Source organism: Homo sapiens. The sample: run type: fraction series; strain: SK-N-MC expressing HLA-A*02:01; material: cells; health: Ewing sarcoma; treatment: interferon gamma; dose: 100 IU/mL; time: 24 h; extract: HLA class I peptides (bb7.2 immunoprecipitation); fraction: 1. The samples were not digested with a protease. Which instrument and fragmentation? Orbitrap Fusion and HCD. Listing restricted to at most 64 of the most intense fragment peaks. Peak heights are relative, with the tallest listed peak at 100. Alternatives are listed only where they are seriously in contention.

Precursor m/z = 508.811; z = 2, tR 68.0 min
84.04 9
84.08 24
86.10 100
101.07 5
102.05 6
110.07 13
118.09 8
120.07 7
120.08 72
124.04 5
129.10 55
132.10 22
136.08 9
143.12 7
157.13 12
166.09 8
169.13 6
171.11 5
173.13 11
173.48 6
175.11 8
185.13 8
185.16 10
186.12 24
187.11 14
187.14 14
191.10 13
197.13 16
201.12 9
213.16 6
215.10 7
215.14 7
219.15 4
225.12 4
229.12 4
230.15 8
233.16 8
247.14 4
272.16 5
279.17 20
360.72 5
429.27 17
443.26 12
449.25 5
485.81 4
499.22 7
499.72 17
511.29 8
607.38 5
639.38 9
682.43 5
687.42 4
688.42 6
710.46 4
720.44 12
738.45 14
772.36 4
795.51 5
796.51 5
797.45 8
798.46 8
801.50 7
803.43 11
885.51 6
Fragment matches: immonium L/I at 86.10, immonium F at 120.08, int. GK at 186.12, immonium K-NH3 at 84.08, y1 at 132.10, y2 at 279.17, a2 at 197.13, b7 at 738.45, b8 2+ at 443.26, b7-H2O at 720.44, a1 at 84.04, b6 at 639.38, b5 at 511.29, int. KT at 230.15, int. LG-CO at 143.12, b8 at 885.51, y5 at 607.38, b7-H2O 2+ at 360.72, int. LG at 171.11, immonium Q at 101.07, b5-H2O 2+ at 247.14, a7 at 710.46, b2 at 225.12
Proposed sequence: (pyro)-QLGKTKVFL (0.70); (pyro)-QIGKTKVFL (0.30)
The I/L forms fit the peaks equally well.
Measured neutral mass: 1015.607 Da